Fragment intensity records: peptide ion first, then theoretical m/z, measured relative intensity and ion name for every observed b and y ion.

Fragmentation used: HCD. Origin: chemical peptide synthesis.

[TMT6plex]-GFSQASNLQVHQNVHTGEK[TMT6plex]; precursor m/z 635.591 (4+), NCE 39
663.387=1.000 = y4
649.351=0.970 = b4
562.340=0.880 = y3
376.276=0.530 = y1
521.292=0.480 = b3
800.446=0.460 = y5
921.463=0.460 = b7
720.388=0.450 = b5
434.260=0.340 = b2
807.420=0.340 = b6
639.841=0.320 = y9++
505.318=0.240 = y2
689.375=0.210 = y10++
400.727=0.150 = y5++
1013.558=0.150 = y7
571.312=0.120 = y8++
899.515=0.110 = y6
1034.547=0.100 = b8
287.192=0.090 = b1
578.315=0.090 = y13+++
1162.605=0.080 = b9
699.870=0.060 = b11++
763.899=0.050 = b12++
820.921=0.050 = b13++
1261.674=0.050 = b10
1278.675=0.050 = y9
631.004=0.040 = y15+++
809.947=0.040 = y12++
1141.616=0.040 = y8

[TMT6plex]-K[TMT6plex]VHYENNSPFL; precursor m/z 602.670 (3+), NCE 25
715.893=1.000 = b8++
376.223=0.390 = y3
672.377=0.230 = b7++
837.954=0.170 = b10++
132.102=0.050 = y1
279.170=0.050 = y2
558.334=0.050 = b5++
615.356=0.050 = b6++
412.281=0.030 = b3++
463.255=0.020 = y4

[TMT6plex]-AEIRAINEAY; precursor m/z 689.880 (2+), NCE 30
563.825=1.000 = b8++
599.343=0.700 = b9++
430.250=0.400 = b2
182.081=0.260 = y1
949.510=0.210 = y8
301.207=0.170 = b1
499.303=0.170 = b7++
253.118=0.160 = y2
543.334=0.100 = b3
442.282=0.090 = b6++
385.740=0.060 = b5++
1078.553=0.060 = y9
699.435=0.040 = b4
836.426=0.030 = y7
997.599=0.030 = b7
1126.642=0.030 = b8
496.204=0.020 = y4

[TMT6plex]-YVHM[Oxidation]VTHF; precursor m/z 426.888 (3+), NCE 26
492.302=1.000 = b2
315.184=0.570 = b3++
166.086=0.460 = y1
393.234=0.380 = b1
388.702=0.350 = b4++
650.297=0.250 = y5
303.145=0.230 = y2
629.361=0.210 = b3
438.236=0.170 = b5++
488.760=0.170 = b6++
503.261=0.160 = y4
404.193=0.140 = y3
557.289=0.110 = b7++
976.512=0.080 = b6
875.465=0.040 = b5

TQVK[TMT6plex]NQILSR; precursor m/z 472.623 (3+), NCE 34
593.877=1.000 = y8++
544.343=0.740 = y7++
230.114=0.570 = b2
488.319=0.540 = y4
375.235=0.400 = y3
175.119=0.290 = y1
730.421=0.260 = y6
616.378=0.150 = y5
262.151=0.100 = y2
343.724=0.060 = b4++
464.774=0.060 = b6++
329.182=0.050 = b3
400.745=0.050 = b5++
657.906=0.030 = y9++

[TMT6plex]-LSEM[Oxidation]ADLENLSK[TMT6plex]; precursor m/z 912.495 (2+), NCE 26
932.561=1.000 = y6
892.428=0.630 = b6
343.254=0.560 = b1
463.308=0.440 = y2
690.435=0.430 = y4
559.329=0.410 = b3
376.276=0.350 = y1
1481.735=0.310 = y11
819.477=0.250 = y5
1118.625=0.240 = y8
1047.588=0.230 = y7
1134.555=0.230 = b8
430.286=0.190 = b2
576.392=0.160 = y3
1248.598=0.160 = b9
1005.512=0.150 = b7
1265.661=0.140 = y9
706.364=0.130 = b4
1361.682=0.120 = b10
777.401=0.110 = b5
1448.714=0.090 = b11
1394.703=0.070 = y10

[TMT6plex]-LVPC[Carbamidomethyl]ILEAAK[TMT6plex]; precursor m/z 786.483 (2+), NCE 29
442.323=1.000 = b2
1130.644=0.980 = y8
343.254=0.280 = b1
1229.713=0.140 = y9
760.477=0.110 = y5
518.350=0.100 = y3
565.826=0.100 = y8++
376.276=0.070 = y1
647.393=0.070 = y4
1054.617=0.070 = b7
447.313=0.050 = y2
615.360=0.030 = y9++
812.490=0.020 = b5
925.574=0.020 = b6
1125.654=0.020 = b8

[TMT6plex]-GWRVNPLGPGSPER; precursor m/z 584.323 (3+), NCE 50
175.119=1.000 = y1
699.342=0.380 = y7
287.192=0.340 = b1
473.271=0.310 = b2
555.325=0.250 = b8++
421.745=0.220 = b5++
315.190=0.210 = b3++
401.214=0.210 = y3
642.321=0.190 = y6
909.479=0.190 = y9
470.272=0.170 = b6++
545.268=0.130 = y5
812.426=0.090 = y8
488.246=0.080 = y4
526.814=0.070 = b7++
842.483=0.070 = b5
632.362=0.050 = b10++
603.851=0.040 = b9++
629.372=0.040 = b3
728.440=0.040 = b4
1023.522=0.040 = y10
1109.642=0.040 = b8
1122.590=0.040 = y11

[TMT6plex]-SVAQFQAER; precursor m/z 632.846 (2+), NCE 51
487.308=1.000 = b3
416.271=0.860 = b2
175.119=0.840 = y1
317.202=0.790 = b1
615.366=0.690 = b4
375.199=0.090 = y3
304.162=0.070 = y2
762.435=0.070 = b5
503.257=0.050 = y4
650.326=0.050 = y5
425.214=0.030 = y7++
849.421=0.030 = y7
778.384=0.020 = y6
890.493=0.010 = b6
948.490=0.010 = y8